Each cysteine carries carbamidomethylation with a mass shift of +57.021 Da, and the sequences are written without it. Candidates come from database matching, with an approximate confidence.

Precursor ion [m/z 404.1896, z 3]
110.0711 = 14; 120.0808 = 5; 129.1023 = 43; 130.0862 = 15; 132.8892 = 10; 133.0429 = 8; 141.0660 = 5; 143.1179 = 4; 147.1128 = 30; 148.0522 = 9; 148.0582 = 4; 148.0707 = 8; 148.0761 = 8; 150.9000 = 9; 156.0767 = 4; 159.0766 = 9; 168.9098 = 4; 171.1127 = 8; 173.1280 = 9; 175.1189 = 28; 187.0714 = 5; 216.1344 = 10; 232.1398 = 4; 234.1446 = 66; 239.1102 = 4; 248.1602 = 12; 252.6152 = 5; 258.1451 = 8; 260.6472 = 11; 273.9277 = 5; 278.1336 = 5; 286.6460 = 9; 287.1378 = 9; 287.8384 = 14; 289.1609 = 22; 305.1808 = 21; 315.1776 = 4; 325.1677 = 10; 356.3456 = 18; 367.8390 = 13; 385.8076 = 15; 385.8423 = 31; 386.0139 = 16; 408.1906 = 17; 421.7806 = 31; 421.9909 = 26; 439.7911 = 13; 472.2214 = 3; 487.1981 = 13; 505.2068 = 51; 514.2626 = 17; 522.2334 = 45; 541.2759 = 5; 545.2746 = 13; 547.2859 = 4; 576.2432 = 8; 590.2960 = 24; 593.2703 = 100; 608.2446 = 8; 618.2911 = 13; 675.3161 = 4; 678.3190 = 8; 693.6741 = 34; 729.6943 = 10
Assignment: CKDTLANCTK [firm]
Mods: only the fixed ones | Formula: C47H83N15O18S2 | Theoretical neutral mass: 1209.5482 Da | Precursor mass error: -1.0 ppm | Bonds covered: 6 of 9 | From protein: Rho guanine nucleotide exchange factor 2 (ARHGEF2, Q92974) | Residues: 79-88 | Protein's organism: Homo sapiens
Marked peaks: 593.2703 is y5 | 505.2068 is b4 | 522.2334 is y4 | 129.1023 is y1-H2O | 147.1128 is y1 | 590.2960 is a5 | 408.1906 is y3 | 130.0862 is y1-NH3 | 487.1981 is b4-H2O | 618.2911 is b5 | 248.1602 is y2 | 133.0429 is a1 | 576.2432 is y5-NH3 | 252.6152 is y4-H2O(2+)

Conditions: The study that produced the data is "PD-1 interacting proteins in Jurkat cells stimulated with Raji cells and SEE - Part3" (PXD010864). Derived from Homo sapiens. Conditions of this sample: strain: Jurkat T cells with Raji B cells; material: cell lysate; extract: Strep-Tactin affinity purification of PD-1 complexes. The protease used was trypsin. Instrument of acquisition: Orbitrap Fusion Lumos. These are deconvoluted peaks, so an ion of higher charge, the precursor included, can appear at its 1+ m/z.